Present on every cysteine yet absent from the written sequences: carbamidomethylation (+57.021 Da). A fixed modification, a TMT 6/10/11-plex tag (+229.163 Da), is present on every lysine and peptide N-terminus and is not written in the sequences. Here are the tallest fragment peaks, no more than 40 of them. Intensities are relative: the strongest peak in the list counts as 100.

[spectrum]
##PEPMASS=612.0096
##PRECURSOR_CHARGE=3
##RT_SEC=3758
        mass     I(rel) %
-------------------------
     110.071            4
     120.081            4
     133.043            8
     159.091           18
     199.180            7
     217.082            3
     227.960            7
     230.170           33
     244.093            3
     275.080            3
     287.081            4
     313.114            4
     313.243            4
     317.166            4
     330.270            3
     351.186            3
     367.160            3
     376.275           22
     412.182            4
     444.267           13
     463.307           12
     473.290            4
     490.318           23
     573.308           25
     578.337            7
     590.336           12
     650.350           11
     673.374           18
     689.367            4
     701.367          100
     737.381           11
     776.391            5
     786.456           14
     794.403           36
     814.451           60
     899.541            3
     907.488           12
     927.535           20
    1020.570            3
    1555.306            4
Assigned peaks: 376.275 = y1 | 490.318 = y2 | 650.350 = y3 | 737.381 = y4 | 794.403 = y5 | 907.488 = y6 | 1020.570 = y7 | 444.267 = b2 | 573.308 = b3 | 701.367 = b4 | 814.451 = b5 | 927.535 = b6 | 473.290 = y2-NH3 | 317.166 = y3-NH3++ | 776.391 = y5-H2O | 673.374 = a4 | 786.456 = a5 | 899.541 = a6 | 275.080 = CN internal | 133.043 = imm(C(cam)) | 230.170 = tag ion
Best match: VDEQILIGSCNK (99%)
Modified residues: only the fixed ones | Molecular formula: C73[13C]8H138N18[15N]2O25S | Matched intensity: 80% | Backbone bonds with an ion: 10 of 11 | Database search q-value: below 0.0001 | Species: Drosophila melanogaster | Stretches of unproven order: V1-D2

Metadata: Source organism: Drosophila melanogaster. Sample details: material: embryos; time: 18-24 h after egg laying; extract: anti-HA immunoprecipitation; mixed conditions: BRWD3-HA IP and Oregon-R control IP, 3 replicates each. The digestion used trypsin. Fragmentation was carried out by HCD, with Orbitrap Fusion as the instrument.